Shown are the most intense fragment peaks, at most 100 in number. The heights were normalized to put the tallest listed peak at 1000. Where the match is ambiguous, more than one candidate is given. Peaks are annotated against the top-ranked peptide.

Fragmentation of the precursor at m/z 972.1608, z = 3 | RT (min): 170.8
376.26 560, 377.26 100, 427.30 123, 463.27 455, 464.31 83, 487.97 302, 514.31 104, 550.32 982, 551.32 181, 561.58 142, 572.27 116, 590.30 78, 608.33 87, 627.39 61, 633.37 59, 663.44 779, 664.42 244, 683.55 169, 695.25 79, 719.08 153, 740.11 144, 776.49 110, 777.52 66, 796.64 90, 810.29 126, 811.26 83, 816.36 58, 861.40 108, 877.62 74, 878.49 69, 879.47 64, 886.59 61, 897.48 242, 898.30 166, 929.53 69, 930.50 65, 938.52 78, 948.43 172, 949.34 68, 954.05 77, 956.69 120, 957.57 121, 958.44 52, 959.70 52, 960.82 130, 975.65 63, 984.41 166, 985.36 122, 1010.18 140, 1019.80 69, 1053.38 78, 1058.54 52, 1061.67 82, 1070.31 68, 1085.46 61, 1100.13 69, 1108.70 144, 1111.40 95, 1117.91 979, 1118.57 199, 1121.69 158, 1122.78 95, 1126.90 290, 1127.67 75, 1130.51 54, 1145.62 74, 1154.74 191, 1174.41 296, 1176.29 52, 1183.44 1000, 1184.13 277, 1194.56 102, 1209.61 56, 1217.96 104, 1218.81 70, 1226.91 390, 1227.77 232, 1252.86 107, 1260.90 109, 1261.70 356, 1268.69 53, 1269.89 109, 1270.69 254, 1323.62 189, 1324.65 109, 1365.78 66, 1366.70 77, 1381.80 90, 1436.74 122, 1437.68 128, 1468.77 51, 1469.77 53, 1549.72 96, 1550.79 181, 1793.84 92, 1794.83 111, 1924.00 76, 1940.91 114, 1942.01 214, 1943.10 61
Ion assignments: y1 376.26; y2 463.27; y3 550.32; y4 663.44; y5 776.49; y6 877.62; y7++ 487.97; y8 1121.69; y8++ 561.58; y10 1365.78; y10++ 683.55; y11++ 740.11; y12++ 796.64; y13++ 861.40; b5 608.33; b6 695.25; b7 810.29; b9 984.41; b11 1194.56; b12 1323.62; b13 1436.74; b13++ 719.08; b14 1549.72; b16 1793.84; b17 1940.91; b20++ 1126.90; b21++ 1183.44; b22++ 1226.91; y7-H2O 956.69; b5-H2O 590.30; b20-H2O++ 1117.91; b16++ or b8 897.48; y1 isotope 377.26; y2 isotope 464.31; y3 isotope 551.32; y4 isotope 664.42; y5 isotope 777.52; b7 isotope 811.26; b9 isotope 985.36; y8 isotope 1122.78; b12 isotope 1324.65; b13 isotope 1437.68; b16 isotope 1794.83
Proposed peptide: ETETFSDSSPIEIIDEFPTLISSK[TMT6plex], 99%
PTMs: a TMT 6/10/11-plex tag on K24; Precursor error: +0.7 ppm; Explained intensity: 62%; Bonds covered: 16 of 23; Taxon: Homo sapiens

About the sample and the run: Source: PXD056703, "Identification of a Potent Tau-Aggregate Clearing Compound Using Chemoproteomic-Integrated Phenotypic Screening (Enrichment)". The biological material was derived from Homo sapiens. Sample details: strain: SH-SY5Y; material: cell lysate; extract: streptavidin enrichment of probe-labelled proteins. For digestion, trypsin was used. For these measurements the instrument was Orbitrap Fusion Lumos and fragmentation was done by CID. Fragment masses are of low resolution, good to about 0.5 m/z.